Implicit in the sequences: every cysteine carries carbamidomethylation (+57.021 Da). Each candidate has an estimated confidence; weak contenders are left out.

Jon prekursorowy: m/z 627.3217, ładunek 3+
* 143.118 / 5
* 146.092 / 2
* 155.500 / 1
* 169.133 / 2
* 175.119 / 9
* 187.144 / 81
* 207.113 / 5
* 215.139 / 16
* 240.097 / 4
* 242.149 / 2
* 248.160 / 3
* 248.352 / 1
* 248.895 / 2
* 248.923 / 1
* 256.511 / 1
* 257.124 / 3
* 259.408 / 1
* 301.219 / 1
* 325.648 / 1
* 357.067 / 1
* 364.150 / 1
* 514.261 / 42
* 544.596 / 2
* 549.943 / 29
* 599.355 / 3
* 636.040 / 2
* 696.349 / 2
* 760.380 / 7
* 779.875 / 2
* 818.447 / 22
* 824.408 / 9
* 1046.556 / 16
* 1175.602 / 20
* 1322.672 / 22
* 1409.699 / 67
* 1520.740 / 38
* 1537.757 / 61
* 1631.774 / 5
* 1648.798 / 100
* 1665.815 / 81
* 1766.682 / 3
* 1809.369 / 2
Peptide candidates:
* TLQQSFEIDETVASRR	secure
Modifications: none
Elemental formula: C79H130N24O29
Calculated monoisotopic mass: 1878.9436 Da
Matched intensity: 82%
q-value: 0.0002
Observed mass: 1878.943 Da
Residues the ladder does not order: T1-L2, I8-D9, E10-R15
Fragment annotation:
y1: 175.119
a2: 187.144
b2: 215.139
int(LQ): 242.149
int(QQ): 257.124
int(SFE): 364.150
y12-H2O++: 696.349
y13-H2O++: 760.380
y7: 818.447
y14-H2O++: 824.408
y9: 1046.556
y10: 1175.602
y11: 1322.672
y12: 1409.699
y13-NH3: 1520.740
y13: 1537.757
y14-NH3: 1648.798
y14: 1665.815

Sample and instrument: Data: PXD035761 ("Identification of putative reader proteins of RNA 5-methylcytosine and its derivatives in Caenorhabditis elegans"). The sample was prepared from Caenorhabditis elegans. Sample conditions: material: whole worm lysate, RNA bait pulldown; time: gravid adult; medium: NGM plates with E. coli HB101. The sample was digested using trypsin. Acquired on Q Exactive. The software merged each recognised isotope cluster into one peak at charge 1.